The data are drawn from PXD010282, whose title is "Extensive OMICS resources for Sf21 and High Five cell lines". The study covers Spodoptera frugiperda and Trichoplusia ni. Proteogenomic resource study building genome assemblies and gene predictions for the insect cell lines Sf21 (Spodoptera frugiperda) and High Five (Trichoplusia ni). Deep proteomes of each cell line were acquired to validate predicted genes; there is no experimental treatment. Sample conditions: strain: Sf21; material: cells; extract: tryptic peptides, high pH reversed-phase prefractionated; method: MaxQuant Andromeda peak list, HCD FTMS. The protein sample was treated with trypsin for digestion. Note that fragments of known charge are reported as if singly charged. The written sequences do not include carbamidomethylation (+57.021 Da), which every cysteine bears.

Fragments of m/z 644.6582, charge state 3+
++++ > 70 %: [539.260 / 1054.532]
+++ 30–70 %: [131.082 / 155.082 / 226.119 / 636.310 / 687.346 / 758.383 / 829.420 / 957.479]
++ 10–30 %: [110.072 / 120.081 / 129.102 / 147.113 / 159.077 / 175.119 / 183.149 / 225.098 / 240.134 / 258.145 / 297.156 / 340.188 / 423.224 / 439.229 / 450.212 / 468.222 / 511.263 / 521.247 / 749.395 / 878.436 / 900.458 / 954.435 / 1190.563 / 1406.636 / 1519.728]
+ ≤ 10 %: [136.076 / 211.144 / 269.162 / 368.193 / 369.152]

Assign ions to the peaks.
175.119: y1 +R, 439.229: y3 +TY, 687.346: y5 +FT, 758.383: y6 +A, 829.420: y7 +A, 900.458: y8 +A, 957.479: y9 +G, 1054.532: y10 +P, 225.098: b2 +SH, 369.152: b4 +GS, 468.222: b5 +V, 539.260: b6 +A, 636.310: b7 +P, 749.395: b8 +I, 878.436: b9 +E, 450.212: b5-H2O, 521.247: b6-H2O, 511.263: a6, 155.082: PG internal, 183.149: PI-CO internal, 211.144: PI internal, 226.119: PGA internal, 240.134: SVA-H2O internal, 258.145: SVA internal, 297.156: PGAA internal, 340.188: PIE internal, 368.193: PGAAA internal, 110.072: immonium H, 120.081: immonium F, 136.076: immonium Y

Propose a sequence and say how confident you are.
SHGSVAPIEPGAAAFTTYR (prob. 99%)